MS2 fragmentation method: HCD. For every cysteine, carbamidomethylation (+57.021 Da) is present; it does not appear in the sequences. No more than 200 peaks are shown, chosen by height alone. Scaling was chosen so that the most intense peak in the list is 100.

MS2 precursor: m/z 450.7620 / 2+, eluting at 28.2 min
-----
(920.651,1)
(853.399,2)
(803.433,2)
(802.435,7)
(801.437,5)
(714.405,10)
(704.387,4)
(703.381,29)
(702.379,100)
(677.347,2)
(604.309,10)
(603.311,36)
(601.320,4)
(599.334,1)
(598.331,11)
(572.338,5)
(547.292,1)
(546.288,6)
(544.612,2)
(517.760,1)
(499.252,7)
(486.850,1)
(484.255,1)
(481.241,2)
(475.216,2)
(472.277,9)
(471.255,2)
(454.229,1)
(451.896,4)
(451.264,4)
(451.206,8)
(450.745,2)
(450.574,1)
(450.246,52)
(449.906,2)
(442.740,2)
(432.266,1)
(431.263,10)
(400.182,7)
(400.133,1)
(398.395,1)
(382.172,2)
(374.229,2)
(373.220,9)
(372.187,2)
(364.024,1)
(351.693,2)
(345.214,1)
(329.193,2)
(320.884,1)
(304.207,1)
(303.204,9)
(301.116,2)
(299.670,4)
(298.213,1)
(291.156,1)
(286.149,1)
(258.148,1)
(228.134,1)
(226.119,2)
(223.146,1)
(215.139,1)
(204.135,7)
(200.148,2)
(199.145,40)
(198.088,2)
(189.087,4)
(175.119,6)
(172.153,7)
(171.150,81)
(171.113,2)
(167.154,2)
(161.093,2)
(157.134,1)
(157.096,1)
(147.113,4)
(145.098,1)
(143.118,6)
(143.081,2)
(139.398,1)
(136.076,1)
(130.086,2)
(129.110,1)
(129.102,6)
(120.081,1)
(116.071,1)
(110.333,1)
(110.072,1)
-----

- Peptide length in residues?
  10 amino acid residues.

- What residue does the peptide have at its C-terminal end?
  Lysine, written K.

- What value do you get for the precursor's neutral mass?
  Computed: 899.509 Da. Method: (m/z − 1.00728) × 2.

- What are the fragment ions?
  147.113 → y1 +K
204.135 → y2 +G
303.204 → y3 +V
431.263 → y5 +GA
546.288 → y6 +D
603.311 → y7 +G
702.379 → y8 +V
351.693 → y8^2
199.145 → b2 +VV
298.213 → b3 +V
129.102 → y1-H2O
130.086 → y1-NH3
171.150 → a2
143.118 → internal AV-CO
157.096 → internal VG
171.113 → internal AV
228.134 → internal GAV
301.116 → internal GDGA
172.153 → a2 isotope
200.148 → b2 isotope
304.207 → y3 isotope
432.266 → y5 isotope
547.292 → y6 isotope
604.309 → y7 isotope
703.381 → y8 isotope
704.387 → y8 2nd isotope

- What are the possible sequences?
  VVVGDGAVGK (confidence 0.99)

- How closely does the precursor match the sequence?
  The m/z calculates to 450.7611, so the error is +2.0 ppm.

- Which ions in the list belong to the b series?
  b2 and b3.